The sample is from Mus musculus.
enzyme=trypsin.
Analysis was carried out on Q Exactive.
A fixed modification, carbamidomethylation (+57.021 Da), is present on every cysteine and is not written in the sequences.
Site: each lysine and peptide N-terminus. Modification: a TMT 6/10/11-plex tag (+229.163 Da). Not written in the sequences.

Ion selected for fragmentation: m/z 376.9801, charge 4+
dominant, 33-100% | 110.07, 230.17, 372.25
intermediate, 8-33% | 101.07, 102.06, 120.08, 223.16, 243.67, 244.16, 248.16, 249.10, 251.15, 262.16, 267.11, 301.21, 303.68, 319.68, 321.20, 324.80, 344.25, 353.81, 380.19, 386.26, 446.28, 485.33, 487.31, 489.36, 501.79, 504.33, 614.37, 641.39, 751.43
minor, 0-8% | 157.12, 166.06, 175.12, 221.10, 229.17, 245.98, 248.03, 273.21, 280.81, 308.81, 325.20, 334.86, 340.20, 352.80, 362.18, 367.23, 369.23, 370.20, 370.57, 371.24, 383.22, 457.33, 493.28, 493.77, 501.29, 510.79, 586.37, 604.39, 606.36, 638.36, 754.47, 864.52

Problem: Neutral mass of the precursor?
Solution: The value is 1503.891 Da, the product of (m/z − 1.00728) and 4.

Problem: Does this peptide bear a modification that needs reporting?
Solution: Negative.

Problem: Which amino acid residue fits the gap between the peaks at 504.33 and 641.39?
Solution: It works out to 137.06, which fits histidine (H) (residue mass 137.06).

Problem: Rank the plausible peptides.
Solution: AAIEHLHQK - 0.99

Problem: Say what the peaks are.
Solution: 101.07 (imm. Q), 102.06 (imm. E), 110.07 (imm. H), 223.16 (internal-HL-CO), 230.17 (whole tag), 244.16 (y2-NH3^2), 249.10 (internal-EH-H2O), 251.15 (internal-HL), 267.11 (internal-EH), 273.21 (a1), 301.21 (b1), 321.20 (y3^2), 344.25 (a2), 362.18 (internal-IEH-H2O), 369.23 (y4-NH3^2), 372.25 (b2), 380.19 (internal-IEH), 446.28 (y5^2), 457.33 (a3), 485.33 (b3), 487.31 (y2-NH3), 493.28 (internal-IEHL), 501.29 (b7^2), 501.79 (y6-H2O^2), 504.33 (y2), 510.79 (y6^2), 586.37 (a4), 614.37 (b4), 641.39 (y3), 751.43 (b5), 754.47 (y4), 864.52 (b6)

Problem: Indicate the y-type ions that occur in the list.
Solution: y2, y3, y4, y5 and y6.